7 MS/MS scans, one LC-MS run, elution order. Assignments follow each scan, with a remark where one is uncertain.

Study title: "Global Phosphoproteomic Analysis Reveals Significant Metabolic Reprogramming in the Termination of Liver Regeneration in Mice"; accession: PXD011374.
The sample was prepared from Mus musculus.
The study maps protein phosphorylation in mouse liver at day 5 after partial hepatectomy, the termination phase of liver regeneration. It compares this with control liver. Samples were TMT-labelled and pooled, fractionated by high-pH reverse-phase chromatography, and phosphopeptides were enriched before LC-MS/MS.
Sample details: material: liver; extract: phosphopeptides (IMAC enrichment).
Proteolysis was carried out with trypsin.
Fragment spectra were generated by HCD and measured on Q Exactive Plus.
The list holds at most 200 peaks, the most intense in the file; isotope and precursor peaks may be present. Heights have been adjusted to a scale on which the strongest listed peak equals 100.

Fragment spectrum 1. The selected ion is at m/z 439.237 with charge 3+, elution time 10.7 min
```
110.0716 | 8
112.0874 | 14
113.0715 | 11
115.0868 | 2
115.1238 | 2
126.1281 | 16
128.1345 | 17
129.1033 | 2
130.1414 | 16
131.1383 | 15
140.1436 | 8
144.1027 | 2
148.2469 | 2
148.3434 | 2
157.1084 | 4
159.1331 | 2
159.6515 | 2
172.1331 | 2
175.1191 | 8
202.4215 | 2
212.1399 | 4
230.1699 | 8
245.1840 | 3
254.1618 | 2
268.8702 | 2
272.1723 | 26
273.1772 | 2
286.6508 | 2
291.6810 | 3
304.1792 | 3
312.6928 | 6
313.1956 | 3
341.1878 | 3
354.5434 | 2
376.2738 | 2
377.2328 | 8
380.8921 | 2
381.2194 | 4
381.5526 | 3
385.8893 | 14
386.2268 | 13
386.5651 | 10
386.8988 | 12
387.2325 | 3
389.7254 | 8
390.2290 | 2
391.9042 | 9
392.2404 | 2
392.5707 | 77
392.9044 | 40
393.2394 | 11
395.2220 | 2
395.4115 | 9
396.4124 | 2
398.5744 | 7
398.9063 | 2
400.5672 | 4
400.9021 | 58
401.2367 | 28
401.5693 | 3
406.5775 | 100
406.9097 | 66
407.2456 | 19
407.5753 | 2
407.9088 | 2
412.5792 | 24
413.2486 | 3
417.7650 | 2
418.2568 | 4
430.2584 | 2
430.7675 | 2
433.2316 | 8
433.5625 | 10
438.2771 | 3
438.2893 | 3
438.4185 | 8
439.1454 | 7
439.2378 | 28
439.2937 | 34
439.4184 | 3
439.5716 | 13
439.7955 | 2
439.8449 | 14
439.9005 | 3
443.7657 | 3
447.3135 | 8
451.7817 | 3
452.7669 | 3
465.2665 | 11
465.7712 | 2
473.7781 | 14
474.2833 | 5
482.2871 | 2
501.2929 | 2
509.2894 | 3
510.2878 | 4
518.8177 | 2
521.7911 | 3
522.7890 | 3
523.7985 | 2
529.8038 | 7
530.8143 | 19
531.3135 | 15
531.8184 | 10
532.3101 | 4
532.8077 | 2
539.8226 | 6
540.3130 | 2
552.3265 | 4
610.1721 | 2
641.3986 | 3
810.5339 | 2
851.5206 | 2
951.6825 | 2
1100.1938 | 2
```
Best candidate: no peptide assigned
Precursor neutral mass: 1314.689 Da

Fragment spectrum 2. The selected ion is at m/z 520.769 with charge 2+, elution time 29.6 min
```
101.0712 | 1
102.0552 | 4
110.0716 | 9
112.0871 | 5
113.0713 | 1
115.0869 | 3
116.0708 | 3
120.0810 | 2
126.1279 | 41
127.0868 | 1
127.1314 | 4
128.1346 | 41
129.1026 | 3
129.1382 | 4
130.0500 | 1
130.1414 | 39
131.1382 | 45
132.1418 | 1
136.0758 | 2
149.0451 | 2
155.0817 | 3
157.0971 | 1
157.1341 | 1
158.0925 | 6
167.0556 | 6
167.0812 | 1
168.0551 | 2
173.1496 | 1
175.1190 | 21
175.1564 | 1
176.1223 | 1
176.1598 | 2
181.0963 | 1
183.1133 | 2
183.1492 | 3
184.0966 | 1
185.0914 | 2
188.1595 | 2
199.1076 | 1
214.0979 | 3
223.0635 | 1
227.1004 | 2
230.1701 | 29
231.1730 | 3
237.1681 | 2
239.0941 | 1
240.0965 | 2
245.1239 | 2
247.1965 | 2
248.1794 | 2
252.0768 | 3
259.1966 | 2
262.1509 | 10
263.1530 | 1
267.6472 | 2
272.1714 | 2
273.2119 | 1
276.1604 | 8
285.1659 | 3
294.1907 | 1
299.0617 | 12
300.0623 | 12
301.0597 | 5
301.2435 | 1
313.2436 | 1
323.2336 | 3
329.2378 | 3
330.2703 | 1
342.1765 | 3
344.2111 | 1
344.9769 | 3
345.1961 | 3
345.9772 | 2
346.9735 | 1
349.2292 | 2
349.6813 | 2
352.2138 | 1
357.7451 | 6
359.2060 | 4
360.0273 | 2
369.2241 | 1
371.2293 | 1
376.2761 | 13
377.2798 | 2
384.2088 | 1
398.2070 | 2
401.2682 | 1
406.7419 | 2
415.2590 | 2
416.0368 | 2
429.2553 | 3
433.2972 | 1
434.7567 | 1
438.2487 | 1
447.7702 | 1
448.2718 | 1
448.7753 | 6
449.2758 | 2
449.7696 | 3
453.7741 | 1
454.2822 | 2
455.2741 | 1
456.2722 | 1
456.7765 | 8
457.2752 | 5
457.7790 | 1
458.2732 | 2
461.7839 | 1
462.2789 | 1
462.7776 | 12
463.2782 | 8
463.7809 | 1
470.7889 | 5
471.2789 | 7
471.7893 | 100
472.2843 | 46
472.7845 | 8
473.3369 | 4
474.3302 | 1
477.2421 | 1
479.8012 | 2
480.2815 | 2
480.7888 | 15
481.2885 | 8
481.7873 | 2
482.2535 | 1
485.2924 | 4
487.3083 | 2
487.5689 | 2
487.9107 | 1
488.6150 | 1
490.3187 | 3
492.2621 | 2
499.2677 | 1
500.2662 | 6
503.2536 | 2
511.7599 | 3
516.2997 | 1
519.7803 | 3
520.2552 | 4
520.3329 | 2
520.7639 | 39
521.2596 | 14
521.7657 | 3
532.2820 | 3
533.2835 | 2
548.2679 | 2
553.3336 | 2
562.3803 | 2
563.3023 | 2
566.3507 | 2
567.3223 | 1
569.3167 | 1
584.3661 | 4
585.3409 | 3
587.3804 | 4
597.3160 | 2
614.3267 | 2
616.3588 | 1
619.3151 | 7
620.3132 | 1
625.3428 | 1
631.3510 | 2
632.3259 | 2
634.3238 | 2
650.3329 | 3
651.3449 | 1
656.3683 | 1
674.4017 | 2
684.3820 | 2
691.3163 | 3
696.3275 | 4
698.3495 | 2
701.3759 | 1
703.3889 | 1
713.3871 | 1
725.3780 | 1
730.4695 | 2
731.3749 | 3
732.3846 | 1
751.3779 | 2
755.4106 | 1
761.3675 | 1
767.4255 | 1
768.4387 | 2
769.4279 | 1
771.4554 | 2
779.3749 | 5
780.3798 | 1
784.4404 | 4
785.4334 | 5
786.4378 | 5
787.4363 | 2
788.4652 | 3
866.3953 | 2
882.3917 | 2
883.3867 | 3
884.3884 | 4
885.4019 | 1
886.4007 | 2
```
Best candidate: (tmt)-DFASESR [favoured]
Precursor neutral mass: 1039.523 Da
Peak identities: E immonium 102.06; R-NH3 immonium 112.09; F immonium 120.08; reporter ion 126.13; reporter ion 127.13; reporter ion 128.13; reporter ion 129.14; reporter ion 130.14; reporter ion 131.14; reporter ion M+1 132.14; y1-NH3+ 158.09; y1+ 175.12; y1+ M+1 176.12; tag ion 230.17; tag ion M+1 231.17; y2-NH3+ 245.12; y2+ 262.15; y2+ M+1 263.15; b1+ 345.20; b2+ 492.26; precursor-H2O++ 511.76; precursor++ 520.76; b3+ 563.30; b4-H2O+ 632.33; b4+ 650.33; y6+ 696.33; a5+ 751.38; b5-H2O+ 761.37; b5+ 779.37; b5+ M+1 780.38; b6+ 866.40

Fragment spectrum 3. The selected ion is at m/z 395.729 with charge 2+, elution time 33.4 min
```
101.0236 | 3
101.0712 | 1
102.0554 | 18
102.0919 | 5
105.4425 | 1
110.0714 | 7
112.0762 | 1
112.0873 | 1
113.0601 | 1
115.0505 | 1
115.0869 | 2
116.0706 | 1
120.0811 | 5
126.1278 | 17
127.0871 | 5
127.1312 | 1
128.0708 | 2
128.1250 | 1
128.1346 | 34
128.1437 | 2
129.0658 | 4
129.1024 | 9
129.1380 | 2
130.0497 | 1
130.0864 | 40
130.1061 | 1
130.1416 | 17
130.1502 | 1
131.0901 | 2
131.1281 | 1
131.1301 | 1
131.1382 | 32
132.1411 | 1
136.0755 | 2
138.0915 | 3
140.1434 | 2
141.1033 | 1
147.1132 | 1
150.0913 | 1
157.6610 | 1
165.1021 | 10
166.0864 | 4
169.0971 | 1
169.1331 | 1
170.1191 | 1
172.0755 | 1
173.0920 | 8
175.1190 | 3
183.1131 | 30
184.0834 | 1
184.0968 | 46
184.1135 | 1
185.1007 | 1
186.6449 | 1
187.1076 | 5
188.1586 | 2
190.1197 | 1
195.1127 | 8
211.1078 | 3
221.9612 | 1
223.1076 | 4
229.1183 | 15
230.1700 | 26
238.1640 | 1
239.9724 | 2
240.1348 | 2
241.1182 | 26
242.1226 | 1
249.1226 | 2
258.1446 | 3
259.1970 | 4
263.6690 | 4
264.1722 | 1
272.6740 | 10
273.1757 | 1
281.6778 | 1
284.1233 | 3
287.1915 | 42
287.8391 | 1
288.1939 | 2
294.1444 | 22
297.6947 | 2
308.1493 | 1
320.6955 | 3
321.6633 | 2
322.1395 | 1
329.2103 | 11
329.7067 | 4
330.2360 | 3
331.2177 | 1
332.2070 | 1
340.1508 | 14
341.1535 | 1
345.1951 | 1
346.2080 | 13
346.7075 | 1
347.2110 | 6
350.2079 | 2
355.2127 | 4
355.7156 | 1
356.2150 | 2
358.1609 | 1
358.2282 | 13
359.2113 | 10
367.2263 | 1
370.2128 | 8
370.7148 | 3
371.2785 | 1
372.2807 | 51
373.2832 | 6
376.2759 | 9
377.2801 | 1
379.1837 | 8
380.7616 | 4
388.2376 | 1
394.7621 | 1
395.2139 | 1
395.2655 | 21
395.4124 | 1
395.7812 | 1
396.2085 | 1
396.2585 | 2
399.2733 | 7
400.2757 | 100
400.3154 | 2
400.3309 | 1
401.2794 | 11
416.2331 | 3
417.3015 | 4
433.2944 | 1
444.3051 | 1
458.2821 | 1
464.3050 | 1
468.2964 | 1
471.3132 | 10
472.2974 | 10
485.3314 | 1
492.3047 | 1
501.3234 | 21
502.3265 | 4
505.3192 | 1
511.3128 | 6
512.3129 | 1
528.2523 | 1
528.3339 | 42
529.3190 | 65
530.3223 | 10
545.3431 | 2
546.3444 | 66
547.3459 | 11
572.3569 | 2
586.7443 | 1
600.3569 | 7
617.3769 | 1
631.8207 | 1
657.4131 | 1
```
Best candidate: not identified
Precursor neutral mass: 789.443 Da

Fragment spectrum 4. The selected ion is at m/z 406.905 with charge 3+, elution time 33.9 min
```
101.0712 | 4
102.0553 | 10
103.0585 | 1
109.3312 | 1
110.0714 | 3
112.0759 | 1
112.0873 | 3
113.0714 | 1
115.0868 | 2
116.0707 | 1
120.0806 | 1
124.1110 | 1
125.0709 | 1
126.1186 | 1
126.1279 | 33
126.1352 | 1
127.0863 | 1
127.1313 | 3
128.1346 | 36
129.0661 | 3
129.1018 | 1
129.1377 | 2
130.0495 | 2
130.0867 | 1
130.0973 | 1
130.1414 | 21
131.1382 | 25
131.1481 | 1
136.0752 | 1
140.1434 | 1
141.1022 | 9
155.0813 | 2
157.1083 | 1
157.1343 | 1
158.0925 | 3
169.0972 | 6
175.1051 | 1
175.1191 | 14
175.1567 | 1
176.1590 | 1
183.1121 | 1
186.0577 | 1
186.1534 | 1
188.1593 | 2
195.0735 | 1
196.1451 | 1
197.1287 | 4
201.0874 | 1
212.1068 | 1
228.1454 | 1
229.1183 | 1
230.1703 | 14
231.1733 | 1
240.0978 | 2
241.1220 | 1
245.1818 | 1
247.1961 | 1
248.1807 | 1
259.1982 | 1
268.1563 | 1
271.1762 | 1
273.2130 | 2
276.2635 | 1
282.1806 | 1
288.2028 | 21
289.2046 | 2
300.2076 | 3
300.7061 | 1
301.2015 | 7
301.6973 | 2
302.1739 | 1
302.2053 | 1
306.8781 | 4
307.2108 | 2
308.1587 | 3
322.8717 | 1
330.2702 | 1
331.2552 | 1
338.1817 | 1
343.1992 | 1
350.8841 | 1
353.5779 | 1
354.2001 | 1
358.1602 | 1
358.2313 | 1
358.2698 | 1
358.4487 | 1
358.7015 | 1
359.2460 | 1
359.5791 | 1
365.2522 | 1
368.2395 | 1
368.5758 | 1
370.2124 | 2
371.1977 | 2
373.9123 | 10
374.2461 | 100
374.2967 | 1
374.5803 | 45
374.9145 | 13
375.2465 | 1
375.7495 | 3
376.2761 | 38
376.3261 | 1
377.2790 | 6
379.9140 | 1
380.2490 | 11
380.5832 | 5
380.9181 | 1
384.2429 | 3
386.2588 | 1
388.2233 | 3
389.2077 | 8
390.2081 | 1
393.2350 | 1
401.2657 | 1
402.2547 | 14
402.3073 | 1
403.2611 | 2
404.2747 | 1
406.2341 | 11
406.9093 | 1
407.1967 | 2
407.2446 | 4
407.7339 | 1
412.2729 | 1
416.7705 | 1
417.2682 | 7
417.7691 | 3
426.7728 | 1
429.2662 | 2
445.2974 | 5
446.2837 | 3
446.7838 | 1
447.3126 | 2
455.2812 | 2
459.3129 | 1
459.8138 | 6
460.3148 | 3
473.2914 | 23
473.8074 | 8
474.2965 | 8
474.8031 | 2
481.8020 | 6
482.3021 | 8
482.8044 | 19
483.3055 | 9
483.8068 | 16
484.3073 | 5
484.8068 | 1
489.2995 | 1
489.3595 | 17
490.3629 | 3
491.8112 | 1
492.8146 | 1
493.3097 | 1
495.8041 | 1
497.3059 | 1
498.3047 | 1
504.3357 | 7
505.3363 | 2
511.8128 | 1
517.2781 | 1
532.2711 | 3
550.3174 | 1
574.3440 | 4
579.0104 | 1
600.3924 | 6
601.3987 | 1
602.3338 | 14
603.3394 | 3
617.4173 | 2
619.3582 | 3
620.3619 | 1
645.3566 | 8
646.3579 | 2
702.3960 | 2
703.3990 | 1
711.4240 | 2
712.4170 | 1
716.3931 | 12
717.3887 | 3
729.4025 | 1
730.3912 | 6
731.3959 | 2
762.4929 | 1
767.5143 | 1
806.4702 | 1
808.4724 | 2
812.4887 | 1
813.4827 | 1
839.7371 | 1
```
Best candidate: no confident match
Precursor neutral mass: 1217.693 Da

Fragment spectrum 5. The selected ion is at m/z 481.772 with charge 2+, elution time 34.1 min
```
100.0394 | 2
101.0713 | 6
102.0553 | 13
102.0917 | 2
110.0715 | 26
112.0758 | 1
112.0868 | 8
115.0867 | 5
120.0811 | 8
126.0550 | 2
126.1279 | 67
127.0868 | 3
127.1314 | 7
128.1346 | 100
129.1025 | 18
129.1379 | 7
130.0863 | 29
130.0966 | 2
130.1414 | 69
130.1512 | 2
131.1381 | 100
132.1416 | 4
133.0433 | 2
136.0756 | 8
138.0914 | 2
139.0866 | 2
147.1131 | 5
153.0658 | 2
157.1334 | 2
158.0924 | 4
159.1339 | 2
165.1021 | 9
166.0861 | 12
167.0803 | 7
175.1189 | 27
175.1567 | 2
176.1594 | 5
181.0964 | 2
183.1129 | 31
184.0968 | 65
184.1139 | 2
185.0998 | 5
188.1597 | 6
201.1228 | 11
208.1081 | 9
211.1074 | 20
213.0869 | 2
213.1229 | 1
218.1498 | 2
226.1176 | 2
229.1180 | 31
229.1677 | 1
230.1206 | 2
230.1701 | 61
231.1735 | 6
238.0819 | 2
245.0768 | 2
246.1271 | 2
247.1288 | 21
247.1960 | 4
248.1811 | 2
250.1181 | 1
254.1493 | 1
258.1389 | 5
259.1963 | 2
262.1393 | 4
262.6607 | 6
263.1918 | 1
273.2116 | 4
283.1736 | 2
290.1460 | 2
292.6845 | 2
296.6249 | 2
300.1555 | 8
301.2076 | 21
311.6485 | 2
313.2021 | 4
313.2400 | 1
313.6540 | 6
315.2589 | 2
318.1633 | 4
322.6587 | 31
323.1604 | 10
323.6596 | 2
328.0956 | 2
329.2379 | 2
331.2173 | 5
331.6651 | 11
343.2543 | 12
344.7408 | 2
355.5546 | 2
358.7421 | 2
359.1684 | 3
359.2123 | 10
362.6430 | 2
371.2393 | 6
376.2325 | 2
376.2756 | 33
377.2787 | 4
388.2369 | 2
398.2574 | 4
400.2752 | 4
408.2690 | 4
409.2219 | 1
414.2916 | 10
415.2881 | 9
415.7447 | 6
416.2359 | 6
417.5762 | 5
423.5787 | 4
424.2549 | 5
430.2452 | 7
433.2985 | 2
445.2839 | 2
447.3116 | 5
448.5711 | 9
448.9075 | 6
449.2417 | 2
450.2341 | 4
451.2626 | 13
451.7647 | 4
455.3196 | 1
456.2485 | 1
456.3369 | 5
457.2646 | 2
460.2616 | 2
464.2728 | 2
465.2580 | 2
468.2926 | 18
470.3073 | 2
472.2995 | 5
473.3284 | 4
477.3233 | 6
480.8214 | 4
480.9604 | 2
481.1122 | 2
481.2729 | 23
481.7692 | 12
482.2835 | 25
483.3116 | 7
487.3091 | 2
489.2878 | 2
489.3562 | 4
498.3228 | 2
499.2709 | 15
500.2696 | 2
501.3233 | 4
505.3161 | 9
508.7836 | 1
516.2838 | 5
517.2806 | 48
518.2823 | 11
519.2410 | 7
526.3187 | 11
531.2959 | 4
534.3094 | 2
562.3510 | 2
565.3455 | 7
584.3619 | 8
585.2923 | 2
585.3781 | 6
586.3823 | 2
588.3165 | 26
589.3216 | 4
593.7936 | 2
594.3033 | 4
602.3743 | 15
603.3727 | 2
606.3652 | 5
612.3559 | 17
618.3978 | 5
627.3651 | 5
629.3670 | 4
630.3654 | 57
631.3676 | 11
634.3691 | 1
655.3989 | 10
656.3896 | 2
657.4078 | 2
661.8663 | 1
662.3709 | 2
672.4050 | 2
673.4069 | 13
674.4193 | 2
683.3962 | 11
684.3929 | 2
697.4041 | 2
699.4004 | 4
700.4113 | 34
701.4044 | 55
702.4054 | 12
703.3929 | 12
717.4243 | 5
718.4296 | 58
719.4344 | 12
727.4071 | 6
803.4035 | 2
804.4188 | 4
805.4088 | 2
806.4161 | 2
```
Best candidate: unknown
Precursor neutral mass: 961.529 Da

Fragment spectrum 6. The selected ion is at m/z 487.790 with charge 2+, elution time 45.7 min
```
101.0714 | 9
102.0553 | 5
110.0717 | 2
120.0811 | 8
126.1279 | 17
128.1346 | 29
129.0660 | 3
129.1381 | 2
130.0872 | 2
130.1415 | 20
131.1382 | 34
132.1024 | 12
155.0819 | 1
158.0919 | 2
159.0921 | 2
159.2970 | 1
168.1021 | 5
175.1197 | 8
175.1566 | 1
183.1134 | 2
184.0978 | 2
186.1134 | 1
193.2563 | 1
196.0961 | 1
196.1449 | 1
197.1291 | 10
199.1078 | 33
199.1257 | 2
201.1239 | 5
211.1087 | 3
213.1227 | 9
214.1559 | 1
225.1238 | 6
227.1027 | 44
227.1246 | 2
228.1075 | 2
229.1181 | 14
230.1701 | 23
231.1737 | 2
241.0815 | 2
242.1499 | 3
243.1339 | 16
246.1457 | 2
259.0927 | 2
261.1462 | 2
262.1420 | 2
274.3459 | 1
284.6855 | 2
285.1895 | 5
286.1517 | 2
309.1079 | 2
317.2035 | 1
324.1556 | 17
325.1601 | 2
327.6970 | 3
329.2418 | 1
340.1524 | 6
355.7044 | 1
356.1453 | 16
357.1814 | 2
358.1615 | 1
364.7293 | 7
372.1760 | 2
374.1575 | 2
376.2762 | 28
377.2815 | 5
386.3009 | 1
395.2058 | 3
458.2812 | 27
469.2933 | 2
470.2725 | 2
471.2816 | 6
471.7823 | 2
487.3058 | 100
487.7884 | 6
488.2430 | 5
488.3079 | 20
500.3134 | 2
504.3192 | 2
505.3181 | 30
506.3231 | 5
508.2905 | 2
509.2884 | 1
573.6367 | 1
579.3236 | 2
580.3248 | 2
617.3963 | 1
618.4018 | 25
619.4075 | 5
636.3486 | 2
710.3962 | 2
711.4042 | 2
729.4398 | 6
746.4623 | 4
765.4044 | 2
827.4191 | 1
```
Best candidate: (ac)-GVSALEK(tmt) [outside chance]
Precursor neutral mass: 973.565 Da
Peak identities: E immonium 102.06; reporter ion 126.13; reporter ion 128.13; reporter ion 129.14; reporter ion 130.14; reporter ion 131.14; b2+ 199.11; tag ion 230.17; tag ion M+1 231.17; y1+ 376.28; y1+ M+1 377.28; y2-H2O+ 487.31; precursor++ 487.79; y2-H2O+ M+1 488.31; y2+ 505.32; y2+ M+1 506.32; y3+ 618.40; y3+ M+1 619.41

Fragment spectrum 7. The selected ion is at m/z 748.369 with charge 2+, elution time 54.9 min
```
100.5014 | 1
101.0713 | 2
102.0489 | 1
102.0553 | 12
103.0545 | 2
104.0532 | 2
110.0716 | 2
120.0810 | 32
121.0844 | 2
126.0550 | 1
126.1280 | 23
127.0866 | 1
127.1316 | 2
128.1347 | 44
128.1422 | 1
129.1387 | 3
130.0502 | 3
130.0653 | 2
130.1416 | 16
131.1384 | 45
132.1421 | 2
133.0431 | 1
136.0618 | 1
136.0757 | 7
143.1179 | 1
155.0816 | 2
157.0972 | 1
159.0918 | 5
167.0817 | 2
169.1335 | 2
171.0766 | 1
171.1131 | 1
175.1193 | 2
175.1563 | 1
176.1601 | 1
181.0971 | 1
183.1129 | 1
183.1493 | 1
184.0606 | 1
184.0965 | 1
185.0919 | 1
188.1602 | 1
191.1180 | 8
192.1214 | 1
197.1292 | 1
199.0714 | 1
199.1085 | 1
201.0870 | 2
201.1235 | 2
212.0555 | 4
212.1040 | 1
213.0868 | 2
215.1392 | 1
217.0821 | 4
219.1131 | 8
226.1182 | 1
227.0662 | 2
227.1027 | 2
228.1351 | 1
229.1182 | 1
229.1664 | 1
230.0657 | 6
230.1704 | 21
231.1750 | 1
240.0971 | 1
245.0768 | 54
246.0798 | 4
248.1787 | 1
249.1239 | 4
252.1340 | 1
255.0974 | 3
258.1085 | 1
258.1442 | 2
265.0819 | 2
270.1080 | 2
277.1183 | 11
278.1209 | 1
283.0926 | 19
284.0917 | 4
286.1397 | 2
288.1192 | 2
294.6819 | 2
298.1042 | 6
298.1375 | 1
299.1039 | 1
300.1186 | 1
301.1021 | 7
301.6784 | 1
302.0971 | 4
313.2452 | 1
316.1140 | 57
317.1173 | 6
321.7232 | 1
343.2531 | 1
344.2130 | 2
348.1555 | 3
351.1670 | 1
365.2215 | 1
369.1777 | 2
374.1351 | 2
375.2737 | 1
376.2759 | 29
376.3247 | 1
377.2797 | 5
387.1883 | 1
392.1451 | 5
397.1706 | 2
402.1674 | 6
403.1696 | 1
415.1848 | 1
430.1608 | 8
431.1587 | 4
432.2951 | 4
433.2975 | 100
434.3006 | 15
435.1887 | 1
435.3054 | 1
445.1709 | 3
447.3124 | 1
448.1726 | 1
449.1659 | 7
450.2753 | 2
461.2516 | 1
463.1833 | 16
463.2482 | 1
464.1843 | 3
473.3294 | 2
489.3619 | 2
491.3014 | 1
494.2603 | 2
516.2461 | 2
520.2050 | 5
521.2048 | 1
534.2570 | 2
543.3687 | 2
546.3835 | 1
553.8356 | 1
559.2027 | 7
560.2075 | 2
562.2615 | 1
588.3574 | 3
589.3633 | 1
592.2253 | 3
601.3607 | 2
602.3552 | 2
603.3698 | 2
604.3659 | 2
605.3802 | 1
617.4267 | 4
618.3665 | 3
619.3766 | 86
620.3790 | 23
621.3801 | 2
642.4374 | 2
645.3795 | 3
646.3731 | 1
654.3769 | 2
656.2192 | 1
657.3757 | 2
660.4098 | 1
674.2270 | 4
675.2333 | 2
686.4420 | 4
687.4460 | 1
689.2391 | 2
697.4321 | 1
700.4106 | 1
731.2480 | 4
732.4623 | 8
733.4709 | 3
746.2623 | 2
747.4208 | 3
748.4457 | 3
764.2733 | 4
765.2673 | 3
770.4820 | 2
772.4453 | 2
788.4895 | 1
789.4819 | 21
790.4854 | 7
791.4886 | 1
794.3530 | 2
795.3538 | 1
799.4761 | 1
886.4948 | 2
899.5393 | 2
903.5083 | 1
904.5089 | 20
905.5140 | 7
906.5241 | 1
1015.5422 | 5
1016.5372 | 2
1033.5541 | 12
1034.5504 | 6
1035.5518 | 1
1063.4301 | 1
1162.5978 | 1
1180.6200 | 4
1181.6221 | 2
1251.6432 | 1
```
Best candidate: none found
Precursor neutral mass: 1494.723 Da